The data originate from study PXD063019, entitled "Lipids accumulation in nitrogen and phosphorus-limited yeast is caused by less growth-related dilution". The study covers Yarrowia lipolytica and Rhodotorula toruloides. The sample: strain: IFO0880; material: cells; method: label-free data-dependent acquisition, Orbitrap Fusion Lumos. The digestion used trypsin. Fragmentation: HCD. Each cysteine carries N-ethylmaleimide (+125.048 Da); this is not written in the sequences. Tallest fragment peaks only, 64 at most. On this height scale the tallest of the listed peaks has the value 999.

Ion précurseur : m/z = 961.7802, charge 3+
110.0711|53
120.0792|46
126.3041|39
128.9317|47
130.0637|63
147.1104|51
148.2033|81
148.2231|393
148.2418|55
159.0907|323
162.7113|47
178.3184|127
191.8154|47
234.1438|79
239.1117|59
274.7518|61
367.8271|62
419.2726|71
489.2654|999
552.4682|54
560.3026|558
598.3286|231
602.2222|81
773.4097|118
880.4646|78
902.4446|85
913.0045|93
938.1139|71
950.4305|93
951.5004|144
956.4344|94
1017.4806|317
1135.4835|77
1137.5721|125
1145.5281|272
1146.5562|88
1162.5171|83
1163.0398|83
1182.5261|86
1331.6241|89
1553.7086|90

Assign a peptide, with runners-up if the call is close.
1. FVIHTPGAGAWGDENWQDENVAPSASK (0.99)

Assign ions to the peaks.
| m/z | ion |
|---|---|
| 147.1104 | y1 |
| 234.1438 | y2 |
| 489.2654 | y5 |
| 560.3026 | y6 |
| 773.4097 | y8 |
| 902.4446 | y9 |
| 1017.4806 | y10 |
| 1145.5281 | y11 |
| 1331.6241 | y12 |
| 598.3286 | b5 |
| 880.4646 | b9 |
| 951.5004 | b10 |
| 1137.5721 | b11 |
| 1162.5171 | b21++ |
| 239.1117 | internal HT |
| 110.0711 | Imm-H |
| 120.0792 | Imm-F |
| 159.0907 | Imm-W |

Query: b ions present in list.
b5, b9, b10, b11 and b21.

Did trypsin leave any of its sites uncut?
Zero.

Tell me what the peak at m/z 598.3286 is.
m/z 598.3286 is due to b5, that is, the first 5 residues (FVIHT), charge 1+.